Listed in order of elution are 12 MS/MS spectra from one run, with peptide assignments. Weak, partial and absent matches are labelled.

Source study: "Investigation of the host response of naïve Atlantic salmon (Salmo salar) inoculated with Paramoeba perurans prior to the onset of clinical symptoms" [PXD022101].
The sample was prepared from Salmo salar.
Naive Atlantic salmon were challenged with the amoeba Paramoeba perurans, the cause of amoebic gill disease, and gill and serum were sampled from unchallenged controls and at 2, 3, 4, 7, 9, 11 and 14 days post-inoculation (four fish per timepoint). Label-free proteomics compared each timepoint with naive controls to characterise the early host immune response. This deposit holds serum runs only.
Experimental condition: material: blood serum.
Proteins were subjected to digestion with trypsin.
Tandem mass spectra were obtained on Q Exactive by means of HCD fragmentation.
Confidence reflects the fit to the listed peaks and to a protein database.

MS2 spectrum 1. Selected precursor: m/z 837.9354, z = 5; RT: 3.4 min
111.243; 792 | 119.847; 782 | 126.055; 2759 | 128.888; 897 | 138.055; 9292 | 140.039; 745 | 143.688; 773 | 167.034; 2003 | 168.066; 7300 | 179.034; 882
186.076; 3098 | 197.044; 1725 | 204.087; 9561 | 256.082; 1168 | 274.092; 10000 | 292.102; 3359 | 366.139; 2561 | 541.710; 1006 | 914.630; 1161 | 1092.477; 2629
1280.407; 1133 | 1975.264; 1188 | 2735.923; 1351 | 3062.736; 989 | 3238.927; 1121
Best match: unknown

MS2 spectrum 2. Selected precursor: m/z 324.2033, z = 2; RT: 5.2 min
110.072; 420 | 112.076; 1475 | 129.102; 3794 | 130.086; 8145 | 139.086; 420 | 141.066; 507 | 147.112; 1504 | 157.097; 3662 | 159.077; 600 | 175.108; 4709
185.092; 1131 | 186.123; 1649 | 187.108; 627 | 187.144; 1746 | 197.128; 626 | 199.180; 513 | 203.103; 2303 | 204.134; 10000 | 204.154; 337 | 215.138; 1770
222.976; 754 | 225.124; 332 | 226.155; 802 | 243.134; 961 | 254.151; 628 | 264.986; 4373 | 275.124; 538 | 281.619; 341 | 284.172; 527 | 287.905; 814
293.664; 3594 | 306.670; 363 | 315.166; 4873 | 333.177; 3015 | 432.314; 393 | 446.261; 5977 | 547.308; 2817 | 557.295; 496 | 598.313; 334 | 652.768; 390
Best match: no confident match

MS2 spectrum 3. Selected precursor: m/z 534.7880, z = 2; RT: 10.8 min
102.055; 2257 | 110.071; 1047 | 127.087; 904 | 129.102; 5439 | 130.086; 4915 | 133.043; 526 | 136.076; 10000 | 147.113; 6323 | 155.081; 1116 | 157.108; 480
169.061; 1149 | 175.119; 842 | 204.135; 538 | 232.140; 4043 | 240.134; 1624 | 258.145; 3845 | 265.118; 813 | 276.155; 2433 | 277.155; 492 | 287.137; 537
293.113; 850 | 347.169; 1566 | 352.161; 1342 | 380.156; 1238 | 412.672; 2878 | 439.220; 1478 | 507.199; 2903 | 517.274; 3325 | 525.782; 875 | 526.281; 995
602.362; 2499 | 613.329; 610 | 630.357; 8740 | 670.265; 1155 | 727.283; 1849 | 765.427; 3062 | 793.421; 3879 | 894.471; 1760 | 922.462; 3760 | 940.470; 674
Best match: RTSTALYEK
Assignment confidence: fair, 80%
Fragment ions: y1 +K 147.113, y2 +E 276.155, y3 +Y 439.220, b5 517.274, b6 +L 630.357, b7 +Y 793.421, b8 +E 922.462, y1-H2O 129.102, y1-NH3 130.086, y2-H2O 258.145, b6-NH3 613.329, a6 602.362, a7 765.427, a8 894.471, precursor-H2O 2+ 525.782, internal YE-CO 265.118, internal LY 277.155, internal YE 293.113, E immonium 102.055, Y immonium 136.076, precursor-H2O 2+ M+1 526.281
Likely co-fragmented peptide: EGGPGYC[Carbamidomethyl]DGR [z=2] - y1 175.119, y2 232.140, y3 347.169, y4 507.199, y5 670.265, y6 727.283

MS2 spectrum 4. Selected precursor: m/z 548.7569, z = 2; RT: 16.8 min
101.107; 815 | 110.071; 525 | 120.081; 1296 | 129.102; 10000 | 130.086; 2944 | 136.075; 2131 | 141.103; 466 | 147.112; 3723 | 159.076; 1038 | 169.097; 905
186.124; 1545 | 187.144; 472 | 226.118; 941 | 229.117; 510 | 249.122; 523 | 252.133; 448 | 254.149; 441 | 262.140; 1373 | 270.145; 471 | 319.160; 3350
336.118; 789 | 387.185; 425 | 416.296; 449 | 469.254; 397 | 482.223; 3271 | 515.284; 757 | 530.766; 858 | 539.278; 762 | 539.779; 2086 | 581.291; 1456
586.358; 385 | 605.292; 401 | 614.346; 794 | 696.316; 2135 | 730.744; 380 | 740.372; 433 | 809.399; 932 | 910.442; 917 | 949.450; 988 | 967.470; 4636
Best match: no peptide assigned
Part of the spectrum fits: KGTLDVYGDK [z=2] - y1 147.112, b2 186.124, y2 262.140, y3 319.160, y4 482.223, b5 515.284, y5 581.291, y6 696.316, y7 809.399, y9 967.470

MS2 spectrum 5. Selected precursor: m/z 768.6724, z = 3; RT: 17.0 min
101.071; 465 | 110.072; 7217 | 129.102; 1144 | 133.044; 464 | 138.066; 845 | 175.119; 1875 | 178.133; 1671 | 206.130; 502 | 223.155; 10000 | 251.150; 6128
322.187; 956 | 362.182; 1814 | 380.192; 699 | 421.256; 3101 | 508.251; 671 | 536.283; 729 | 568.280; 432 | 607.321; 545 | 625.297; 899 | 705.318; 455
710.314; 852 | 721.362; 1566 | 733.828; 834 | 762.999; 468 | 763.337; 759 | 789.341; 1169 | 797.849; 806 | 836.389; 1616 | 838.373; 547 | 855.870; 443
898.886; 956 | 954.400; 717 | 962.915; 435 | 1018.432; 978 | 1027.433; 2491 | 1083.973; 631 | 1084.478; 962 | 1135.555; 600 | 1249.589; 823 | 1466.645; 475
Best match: HIEQSDQGC[Carbamidomethyl]GGGGGKDNADVFR
Assignment confidence: firm, 99%
Modified residues: carbamidomethylation on C9
Calculated mass: 2302.9985 Da
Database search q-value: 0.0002
Protein match: Complement C5 isoform X1 (c5, A0A1S3PRG9)
Organism: Salmo salar
Fragment ions: y1 +R 175.119, y2 +F 322.187, y3 +V 421.256, y4 +D 536.283, y5 +A 607.321, y6 +N 721.362, y7 +D 836.389, y11 1135.555, y11 2+ 568.280, y13 +GG 1249.589, y13 2+ 625.297, y14 2+ +C[Carbamidomethyl] 705.318, y15 +G 1466.645, y15 2+ 733.828, y16 2+ +Q 797.849, y18 2+ +SD 898.886, y19 2+ +Q 962.915, y20 2+ +E 1027.433, y21 2+ +I 1083.973, b2 +HI 251.150, b3 +E 380.192, b4 +Q 508.251, b6 +SD 710.314, b7 +Q 838.373, y16-NH3 2+ 789.341, y19-NH3 2+ 954.400, y20-H2O 2+ 1018.432, b3-H2O 362.182, a2 223.155, precursor-NH3 3+ 762.999, Q immonium 101.071, H immonium 110.072, C(cam) immonium 133.044, precursor-NH3 3+ M+1 763.337, y21 2+ M+1 1084.478

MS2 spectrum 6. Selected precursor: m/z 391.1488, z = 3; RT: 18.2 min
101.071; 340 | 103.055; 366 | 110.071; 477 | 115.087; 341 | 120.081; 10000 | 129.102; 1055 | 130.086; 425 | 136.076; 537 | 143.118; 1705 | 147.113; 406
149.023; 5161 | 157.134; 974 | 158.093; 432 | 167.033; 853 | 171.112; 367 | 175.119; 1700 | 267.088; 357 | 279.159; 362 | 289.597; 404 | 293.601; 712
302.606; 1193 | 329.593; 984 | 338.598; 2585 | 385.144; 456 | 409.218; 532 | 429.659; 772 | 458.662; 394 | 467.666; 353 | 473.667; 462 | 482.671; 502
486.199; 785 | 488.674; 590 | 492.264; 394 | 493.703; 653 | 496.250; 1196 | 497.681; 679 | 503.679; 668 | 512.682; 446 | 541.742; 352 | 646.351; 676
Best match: not identified

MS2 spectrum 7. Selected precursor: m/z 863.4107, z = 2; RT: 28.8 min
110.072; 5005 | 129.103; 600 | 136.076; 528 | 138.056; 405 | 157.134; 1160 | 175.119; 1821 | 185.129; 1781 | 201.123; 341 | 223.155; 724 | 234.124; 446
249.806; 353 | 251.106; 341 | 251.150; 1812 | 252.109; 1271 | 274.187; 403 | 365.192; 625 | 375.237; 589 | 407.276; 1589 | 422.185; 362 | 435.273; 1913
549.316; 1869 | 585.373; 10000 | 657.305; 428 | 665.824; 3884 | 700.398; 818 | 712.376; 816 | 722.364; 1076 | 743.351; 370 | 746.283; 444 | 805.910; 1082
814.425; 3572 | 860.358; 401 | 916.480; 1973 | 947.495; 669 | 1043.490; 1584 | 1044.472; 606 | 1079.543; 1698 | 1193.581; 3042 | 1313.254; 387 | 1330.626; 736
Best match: no confident match

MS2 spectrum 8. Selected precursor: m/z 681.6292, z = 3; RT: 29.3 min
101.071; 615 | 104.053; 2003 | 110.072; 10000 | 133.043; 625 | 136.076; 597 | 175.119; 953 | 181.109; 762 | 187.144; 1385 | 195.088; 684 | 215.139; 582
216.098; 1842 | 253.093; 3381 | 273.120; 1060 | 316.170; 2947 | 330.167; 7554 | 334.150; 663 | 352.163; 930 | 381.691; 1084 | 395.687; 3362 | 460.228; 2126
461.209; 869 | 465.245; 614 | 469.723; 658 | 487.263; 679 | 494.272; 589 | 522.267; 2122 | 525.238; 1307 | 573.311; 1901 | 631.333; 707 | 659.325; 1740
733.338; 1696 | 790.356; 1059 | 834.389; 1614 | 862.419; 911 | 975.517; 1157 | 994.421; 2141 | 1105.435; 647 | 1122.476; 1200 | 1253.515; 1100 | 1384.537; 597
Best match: HDVLGHMMQC[Carbamidomethyl]TC[Carbamidomethyl]LGNNR
Assignment confidence: firm, 99%
Modified residues: carbamidomethylation on C10 and carbamidomethylation on C12
Calculated mass: 2041.8703 Da
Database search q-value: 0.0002
Protein match: Fibronectin (LOC106593628, A0ABM3D587)
Organism: Salmo salar
Fragment ions: y1 +R 175.119, y4 +GNN 460.228, y5 +L 573.311, y6 +C[Carbamidomethyl] 733.338, y7 +T 834.389, y8 +C[Carbamidomethyl] 994.421, y9 +Q 1122.476, y10 +M 1253.515, b2 +HD 253.093, b3 +V 352.163, b4 +L 465.245, b5 +G 522.267, b6 +H 659.325, b6 2+ 330.167, b7 2+ +M 395.687, b8 2+ +M 461.209, b9 2+ +Q 525.238, b3-H2O 334.150, a5 494.272, a6 631.333, internal GH 195.088, Q immonium 101.071, M immonium 104.053, H immonium 110.072, C(cam) immonium 133.043

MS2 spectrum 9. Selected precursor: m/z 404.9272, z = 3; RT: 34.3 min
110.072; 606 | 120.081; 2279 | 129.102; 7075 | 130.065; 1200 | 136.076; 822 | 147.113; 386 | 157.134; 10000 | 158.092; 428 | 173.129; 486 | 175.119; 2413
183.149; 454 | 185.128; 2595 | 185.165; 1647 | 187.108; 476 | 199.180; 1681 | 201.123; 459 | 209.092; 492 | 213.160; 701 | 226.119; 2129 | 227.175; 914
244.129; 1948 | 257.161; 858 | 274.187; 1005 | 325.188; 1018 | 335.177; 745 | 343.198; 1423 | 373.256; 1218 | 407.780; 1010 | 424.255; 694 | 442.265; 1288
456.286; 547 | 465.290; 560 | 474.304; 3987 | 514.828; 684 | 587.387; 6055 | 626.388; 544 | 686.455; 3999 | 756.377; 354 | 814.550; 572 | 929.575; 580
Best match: ALVDKVITVVR
Assignment confidence: firm, 99%
Modified residues: none
Calculated mass: 1211.7602 Da
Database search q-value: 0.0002
Protein match: Complement component C9 (c9, A0A1S3LT49)
Organism: Salmo salar
Fragment ions: y1 +R 175.119, y2 +V 274.187, y3 +V 373.256, y4 +T 474.304, y5 +I 587.387, y6 +V 686.455, y7 +K 814.550, y7 2+ 407.780, y8 +D 929.575, y8 2+ 465.290, y9 2+ +V 514.828, b2 +AL 185.128, b6 626.388, y1-NH3 158.092, y2-NH3 257.161, a2 157.134, internal TV-CO 173.129, internal LV-CO 185.165, internal TV 201.123, internal LV 213.160, internal DK 244.129, internal VDK 343.198, internal VDKV 442.265

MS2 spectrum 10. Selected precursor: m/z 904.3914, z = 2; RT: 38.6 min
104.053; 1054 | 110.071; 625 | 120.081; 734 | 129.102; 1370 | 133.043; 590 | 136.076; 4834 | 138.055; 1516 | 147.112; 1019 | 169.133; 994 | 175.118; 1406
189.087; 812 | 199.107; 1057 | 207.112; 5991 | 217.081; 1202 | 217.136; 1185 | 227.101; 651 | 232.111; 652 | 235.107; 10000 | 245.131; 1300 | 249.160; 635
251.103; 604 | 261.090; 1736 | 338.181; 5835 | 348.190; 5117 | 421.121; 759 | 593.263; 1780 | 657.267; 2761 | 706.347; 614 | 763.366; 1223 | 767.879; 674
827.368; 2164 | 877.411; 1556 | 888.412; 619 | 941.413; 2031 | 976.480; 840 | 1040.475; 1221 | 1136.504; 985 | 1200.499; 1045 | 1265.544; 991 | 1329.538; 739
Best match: AYLMEC[Carbamidomethyl]VNGIGM[Oxidation]DYR
Assignment confidence: firm, 99%
Modified residues: carbamidomethylation on C6 and oxidation on M12
Calculated mass: 1806.7739 Da
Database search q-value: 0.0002
Protein match: Plasminogen (LOC106571394, A0A1S3MAB2)
Organism: Salmo salar
Fragment ions: y1 +R 175.118, y2 +Y 338.181, y5 +GM[Oxidation]D 657.267, y7 +GI 827.368, y8 +N 941.413, y9 +V 1040.475, y10 +C[Carbamidomethyl] 1200.499, y11 +E 1329.538, b2 +AY 235.107, b3 +L 348.190, y5-CH4SO 593.263, y6-CH4SO 706.347, y7-CH4SO 763.366, y8-CH4SO 877.411, y9-CH4SO 976.480, y10-CH4SO 1136.504, a2 207.112, internal LM-CO 217.136, internal LM 245.131, internal ME 261.090, internal MEC[Carbamidomethyl] 421.121, M immonium 104.053, C(cam) immonium 133.043, Y immonium 136.076

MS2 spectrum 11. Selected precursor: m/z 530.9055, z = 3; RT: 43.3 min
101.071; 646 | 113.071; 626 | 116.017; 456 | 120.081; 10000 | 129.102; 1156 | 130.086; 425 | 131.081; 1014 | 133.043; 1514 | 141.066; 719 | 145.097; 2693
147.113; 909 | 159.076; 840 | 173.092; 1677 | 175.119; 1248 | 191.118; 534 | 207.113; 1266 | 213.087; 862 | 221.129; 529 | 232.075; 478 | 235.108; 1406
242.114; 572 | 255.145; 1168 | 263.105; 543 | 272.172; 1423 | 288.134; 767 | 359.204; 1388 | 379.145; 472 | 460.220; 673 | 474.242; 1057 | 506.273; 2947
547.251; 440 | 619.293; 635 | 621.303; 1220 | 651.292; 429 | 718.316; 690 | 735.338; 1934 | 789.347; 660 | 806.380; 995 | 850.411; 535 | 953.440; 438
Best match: no reliable match

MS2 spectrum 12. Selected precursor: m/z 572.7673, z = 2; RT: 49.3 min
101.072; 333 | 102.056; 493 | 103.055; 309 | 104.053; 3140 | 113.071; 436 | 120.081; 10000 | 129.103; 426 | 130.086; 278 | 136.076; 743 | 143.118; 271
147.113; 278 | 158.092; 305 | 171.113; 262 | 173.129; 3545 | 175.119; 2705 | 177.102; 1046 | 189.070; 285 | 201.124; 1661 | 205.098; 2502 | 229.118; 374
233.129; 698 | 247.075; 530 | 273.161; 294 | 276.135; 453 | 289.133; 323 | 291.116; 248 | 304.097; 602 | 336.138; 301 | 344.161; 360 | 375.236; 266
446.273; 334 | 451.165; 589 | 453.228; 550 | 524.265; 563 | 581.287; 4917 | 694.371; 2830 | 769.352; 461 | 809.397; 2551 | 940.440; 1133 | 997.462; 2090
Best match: no peptide assigned